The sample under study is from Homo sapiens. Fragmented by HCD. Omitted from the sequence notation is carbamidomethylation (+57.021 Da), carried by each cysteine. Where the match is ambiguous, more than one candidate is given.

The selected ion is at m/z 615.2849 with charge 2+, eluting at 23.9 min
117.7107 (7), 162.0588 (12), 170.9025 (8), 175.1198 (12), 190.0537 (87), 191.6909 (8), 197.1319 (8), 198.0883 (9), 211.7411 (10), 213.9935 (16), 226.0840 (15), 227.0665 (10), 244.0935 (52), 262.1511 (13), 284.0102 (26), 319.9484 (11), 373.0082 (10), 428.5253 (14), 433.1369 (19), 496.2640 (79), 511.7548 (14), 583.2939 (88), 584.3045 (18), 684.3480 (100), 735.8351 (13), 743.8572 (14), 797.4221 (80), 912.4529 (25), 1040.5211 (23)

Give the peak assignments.
  684.35 y6
  583.29 y5
  190.05 b1
  797.42 y7
  496.26 y4
  244.09 QD internal
  912.45 y8
  1040.52 y9
  433.14 b3
  511.75 y9-H2O 2+
  262.15 y2
  175.12 y1
  162.06 a1

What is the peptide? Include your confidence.
(+42.01)-M(+15.99)QDLTSPHSR
Conf.: 99%

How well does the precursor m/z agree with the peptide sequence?
m/z calculated: 615.2826. Resulting error: +3.7 ppm.

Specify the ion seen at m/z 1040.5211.
m/z 1040.5211 is due to y9, that is, the last 9 residues (QDLTSPHSR), charge 1+.

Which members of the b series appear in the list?
b1 and b3.